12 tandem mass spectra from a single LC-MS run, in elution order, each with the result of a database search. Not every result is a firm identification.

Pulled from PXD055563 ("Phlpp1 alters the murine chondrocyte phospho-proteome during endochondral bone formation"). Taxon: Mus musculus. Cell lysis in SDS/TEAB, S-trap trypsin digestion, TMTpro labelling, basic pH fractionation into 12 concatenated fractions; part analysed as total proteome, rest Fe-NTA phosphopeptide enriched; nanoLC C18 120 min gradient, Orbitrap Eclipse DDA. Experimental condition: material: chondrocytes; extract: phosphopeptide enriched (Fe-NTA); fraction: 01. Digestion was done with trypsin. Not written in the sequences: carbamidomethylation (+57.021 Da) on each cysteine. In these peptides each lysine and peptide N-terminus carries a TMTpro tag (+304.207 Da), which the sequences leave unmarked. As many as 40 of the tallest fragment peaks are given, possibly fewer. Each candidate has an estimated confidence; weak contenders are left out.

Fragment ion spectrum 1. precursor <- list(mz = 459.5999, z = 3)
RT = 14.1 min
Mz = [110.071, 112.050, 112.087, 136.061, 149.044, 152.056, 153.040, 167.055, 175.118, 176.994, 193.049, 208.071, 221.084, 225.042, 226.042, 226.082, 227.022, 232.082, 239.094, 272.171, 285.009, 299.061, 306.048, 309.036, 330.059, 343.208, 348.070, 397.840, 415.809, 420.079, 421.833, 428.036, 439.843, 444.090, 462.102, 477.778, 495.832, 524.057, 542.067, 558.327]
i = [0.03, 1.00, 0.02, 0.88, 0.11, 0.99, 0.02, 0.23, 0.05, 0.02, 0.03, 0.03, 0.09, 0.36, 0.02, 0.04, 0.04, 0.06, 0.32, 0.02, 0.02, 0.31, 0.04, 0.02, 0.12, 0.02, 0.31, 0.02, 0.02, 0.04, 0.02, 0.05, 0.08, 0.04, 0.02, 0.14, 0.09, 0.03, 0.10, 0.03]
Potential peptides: no peptide assigned

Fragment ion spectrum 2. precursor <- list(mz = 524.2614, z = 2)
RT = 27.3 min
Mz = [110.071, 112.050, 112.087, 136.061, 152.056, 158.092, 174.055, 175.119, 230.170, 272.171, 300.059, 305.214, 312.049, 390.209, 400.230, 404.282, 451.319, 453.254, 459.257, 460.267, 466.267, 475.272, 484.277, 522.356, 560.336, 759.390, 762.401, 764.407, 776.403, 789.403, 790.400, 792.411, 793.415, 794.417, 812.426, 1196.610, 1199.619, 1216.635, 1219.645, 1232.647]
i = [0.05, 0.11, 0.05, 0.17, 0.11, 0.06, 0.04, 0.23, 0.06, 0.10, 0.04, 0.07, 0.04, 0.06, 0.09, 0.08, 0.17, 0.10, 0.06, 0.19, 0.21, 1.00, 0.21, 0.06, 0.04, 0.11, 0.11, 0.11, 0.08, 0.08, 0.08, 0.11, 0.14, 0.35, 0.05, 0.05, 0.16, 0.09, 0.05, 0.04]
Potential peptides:
#1 VSS(ph)ASGR	0.40
#2 VS(ph)SASGR	0.15
Same sequence; the site is what is uncertain.
What each peak is (best match): 112.087 immonium R-NH3 | 158.092 y1-NH3+ | 175.119 y1+ | 305.214 whole tag | 390.209 y4+ | 404.282 b1+ | 475.272 precursor-H3PO4++ | 560.336 b3-H3PO4+

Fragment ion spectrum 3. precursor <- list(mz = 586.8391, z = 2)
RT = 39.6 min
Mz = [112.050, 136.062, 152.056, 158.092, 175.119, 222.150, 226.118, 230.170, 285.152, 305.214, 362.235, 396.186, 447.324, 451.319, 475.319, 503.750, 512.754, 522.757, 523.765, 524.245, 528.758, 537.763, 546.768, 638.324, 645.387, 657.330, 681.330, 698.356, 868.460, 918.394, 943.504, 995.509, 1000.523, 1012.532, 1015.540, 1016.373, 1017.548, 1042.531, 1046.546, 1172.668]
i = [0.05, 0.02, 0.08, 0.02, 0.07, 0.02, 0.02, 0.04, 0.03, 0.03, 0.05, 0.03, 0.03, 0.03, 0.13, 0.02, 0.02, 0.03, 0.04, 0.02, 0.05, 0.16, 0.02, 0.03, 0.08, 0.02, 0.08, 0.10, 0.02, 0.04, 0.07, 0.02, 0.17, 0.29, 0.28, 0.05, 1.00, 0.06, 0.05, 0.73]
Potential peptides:
#1 GLEVHSAR	0.30
What each peak is: 158.092 y1-NH3+ | 175.119 y1+ | 305.214 whole tag | 362.235 b1+ | 447.324 a2+ | 475.319 b2+ | 681.330 y6-NH3+ | 698.356 y6+ | 1172.668 precursor+

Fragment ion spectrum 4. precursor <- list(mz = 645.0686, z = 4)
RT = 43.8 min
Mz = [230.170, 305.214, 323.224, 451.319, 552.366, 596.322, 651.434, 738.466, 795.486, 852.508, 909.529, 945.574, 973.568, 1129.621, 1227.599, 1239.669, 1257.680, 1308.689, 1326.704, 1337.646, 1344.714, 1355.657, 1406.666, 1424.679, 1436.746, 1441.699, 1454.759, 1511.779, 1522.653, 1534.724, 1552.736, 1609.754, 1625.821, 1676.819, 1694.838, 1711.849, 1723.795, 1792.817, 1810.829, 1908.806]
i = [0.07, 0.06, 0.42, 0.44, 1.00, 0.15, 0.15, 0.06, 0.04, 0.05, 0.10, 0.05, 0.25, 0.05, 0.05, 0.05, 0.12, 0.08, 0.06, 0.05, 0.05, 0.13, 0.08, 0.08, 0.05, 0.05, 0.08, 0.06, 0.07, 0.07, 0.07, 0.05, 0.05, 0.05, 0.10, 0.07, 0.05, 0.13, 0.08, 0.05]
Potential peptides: no confident match

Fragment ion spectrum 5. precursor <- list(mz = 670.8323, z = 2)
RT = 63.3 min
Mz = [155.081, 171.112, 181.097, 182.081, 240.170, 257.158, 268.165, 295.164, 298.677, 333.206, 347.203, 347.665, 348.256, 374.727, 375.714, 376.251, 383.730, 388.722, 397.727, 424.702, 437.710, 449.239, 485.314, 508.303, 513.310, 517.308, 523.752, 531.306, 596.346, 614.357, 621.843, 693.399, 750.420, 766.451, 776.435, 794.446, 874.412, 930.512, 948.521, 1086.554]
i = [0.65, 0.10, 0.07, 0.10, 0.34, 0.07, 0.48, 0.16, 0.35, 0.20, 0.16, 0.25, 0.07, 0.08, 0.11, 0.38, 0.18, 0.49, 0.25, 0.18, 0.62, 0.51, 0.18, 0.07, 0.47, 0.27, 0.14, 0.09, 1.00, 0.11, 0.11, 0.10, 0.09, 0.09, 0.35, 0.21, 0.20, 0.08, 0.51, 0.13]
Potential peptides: not identified

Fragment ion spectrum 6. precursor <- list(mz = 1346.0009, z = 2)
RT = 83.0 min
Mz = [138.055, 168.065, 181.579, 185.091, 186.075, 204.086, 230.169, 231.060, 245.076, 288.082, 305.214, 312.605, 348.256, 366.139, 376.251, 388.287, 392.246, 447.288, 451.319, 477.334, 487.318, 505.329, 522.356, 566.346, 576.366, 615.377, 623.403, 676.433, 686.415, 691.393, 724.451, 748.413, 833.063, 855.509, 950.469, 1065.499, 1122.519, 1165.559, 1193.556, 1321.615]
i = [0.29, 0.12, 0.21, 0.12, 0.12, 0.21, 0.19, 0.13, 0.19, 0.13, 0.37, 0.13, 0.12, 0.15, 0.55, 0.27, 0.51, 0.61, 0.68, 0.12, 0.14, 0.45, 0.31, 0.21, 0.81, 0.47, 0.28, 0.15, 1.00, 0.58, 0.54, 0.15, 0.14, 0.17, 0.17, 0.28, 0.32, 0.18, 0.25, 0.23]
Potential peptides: unassigned

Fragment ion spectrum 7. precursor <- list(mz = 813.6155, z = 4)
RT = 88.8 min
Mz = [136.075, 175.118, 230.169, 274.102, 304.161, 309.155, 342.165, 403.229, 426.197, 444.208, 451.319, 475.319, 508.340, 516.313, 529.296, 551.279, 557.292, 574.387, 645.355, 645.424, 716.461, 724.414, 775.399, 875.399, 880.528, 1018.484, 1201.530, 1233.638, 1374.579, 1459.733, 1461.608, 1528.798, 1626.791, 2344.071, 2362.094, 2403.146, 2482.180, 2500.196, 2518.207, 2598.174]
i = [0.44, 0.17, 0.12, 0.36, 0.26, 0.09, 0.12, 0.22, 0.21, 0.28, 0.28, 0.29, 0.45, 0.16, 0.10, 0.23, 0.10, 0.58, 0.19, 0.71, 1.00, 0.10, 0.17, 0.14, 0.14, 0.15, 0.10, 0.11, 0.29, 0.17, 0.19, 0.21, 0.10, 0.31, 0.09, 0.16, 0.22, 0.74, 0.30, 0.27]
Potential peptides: none found

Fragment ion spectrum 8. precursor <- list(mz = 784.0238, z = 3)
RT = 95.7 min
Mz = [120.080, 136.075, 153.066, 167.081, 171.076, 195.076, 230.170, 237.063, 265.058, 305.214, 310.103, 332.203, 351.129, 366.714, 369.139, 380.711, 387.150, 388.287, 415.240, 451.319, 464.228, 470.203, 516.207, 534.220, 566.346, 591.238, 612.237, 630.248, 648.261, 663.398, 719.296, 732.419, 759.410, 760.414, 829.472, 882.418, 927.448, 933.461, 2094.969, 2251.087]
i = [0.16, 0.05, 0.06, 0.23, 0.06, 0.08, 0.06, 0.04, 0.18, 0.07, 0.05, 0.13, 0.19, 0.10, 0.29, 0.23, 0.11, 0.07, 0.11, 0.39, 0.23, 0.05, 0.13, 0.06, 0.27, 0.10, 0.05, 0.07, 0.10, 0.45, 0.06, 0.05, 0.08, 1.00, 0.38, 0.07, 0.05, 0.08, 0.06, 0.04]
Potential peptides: unassigned

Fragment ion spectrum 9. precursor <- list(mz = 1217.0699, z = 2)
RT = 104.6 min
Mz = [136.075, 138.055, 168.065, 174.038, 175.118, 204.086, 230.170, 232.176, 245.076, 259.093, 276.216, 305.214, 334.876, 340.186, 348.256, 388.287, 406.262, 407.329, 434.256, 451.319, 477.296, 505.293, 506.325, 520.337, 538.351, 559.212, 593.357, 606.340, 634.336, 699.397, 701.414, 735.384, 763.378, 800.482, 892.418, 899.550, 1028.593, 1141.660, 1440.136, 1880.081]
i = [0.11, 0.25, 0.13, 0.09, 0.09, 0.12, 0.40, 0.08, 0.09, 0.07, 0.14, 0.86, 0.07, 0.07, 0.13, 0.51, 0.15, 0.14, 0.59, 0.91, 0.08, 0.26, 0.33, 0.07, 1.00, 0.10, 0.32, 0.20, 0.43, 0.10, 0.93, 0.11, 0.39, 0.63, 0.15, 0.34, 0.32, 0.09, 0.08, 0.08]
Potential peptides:
#1 EAETLS(ph)SLSSDVS(ph)DPK	0.20
#2 EAETLS(ph)SLSS(ph)DVSDPK	0.05
#3 EAETLSS(ph)LSSDVS(ph)DPK	0.05
Same sequence; the site is what is uncertain.
What each peak is (best match): 305.214 whole tag | 406.262 a1+ | 434.256 b1+ | 451.319 y1+ | 477.296 a2+ | 505.293 b2+ | 606.340 a3+ | 634.336 b3+ | 735.384 b4+

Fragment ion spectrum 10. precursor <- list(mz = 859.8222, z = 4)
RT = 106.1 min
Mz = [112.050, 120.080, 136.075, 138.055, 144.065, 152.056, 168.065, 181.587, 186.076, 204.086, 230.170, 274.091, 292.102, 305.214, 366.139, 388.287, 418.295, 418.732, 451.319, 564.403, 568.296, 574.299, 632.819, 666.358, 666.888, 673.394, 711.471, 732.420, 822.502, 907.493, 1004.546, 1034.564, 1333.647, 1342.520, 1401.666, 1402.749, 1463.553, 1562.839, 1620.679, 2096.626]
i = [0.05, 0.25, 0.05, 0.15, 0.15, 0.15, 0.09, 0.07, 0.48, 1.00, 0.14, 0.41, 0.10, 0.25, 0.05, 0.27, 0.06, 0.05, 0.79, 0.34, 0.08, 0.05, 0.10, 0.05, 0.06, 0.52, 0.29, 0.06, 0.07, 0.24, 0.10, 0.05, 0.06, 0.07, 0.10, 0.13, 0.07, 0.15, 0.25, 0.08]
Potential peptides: no confident match

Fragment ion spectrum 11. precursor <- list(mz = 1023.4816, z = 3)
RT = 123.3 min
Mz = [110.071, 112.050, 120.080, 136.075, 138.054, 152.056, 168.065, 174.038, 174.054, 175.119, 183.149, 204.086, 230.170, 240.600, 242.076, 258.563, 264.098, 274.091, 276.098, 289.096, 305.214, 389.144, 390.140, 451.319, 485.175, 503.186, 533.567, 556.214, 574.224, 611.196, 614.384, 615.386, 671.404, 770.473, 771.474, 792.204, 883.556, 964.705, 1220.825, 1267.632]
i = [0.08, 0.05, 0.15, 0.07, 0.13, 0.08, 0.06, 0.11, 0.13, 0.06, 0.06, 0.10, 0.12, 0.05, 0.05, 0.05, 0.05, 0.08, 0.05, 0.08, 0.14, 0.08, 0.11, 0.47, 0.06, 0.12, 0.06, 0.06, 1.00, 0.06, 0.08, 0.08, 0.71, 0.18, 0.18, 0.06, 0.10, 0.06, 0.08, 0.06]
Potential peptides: unknown

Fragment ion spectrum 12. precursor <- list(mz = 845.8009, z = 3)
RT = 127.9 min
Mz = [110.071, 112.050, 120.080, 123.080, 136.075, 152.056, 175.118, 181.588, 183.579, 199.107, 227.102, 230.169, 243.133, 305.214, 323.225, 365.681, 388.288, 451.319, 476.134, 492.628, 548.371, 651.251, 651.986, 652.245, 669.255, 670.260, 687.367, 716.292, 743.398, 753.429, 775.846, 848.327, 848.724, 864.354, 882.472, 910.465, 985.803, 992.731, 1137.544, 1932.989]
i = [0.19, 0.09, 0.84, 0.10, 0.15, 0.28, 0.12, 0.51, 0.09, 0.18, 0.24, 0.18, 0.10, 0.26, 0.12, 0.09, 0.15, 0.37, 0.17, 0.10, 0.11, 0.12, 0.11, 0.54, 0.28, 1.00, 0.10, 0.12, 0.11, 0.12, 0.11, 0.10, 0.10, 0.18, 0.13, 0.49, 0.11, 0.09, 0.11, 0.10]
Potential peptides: none found